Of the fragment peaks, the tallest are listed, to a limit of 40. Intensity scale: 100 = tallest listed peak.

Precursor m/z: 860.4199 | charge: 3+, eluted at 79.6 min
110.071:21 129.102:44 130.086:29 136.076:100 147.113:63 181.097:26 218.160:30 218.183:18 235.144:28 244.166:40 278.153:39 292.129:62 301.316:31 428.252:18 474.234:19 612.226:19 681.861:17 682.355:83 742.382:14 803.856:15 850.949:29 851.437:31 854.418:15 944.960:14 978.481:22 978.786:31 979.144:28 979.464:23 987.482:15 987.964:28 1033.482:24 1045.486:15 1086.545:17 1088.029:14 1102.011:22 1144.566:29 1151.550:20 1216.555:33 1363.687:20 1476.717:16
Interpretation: YQLSIHETEDPNDN[Deamidated]RYLLVMK
P(correct): 0.50
Also possible: YQLSIHETEDPN[Deamidated]DNRYLLVMK, probability 0.35
Same sequence; the site is what is uncertain.
Taxon: Mus musculus
Fragment ions for the leading candidate:
110.071 21 imm. H
129.102 44 y1-H2O+
130.086 29 y1-NH3+
136.076 100 imm. Y
147.113 63 y1+
181.097 26 ?
218.160 30 ?
218.183 18 ?
235.144 28 ?
244.166 40 ?
278.153 39 y2+
292.129 62 b2+
301.316 31 ?
428.252 18 ?
474.234 19 b4-H2O+
612.226 19 ?
681.861 17 ?
682.355 83 y11++
742.382 14 b6+
803.856 15 ?
850.949 29 ?
851.437 31 ?
854.418 15 prec-H2O+++
944.960 14 ?
978.481 22 ?
978.786 31 ?
979.144 28 ?
979.464 23 y16-NH3++
987.482 15 ?
987.964 28 y16++
1033.482 24 ?
1045.486 15 b17++
1086.545 17 ?
1088.029 14 y18++
1102.011 22 b18++
1144.566 29 y19++
1151.550 20 b19++
1216.555 33 b10+
1363.687 20 y11+
1476.717 16 ?

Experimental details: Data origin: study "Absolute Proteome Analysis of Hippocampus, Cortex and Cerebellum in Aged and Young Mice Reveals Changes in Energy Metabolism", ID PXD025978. In terms of species, the sample is from Mus musculus. Sample details: strain: C57BL/10J; extract: SDS lysate, MED FASP LysC and trypsin digest. The proteins were cleaved with trypsin. Acquired on Q Exactive HF with HCD.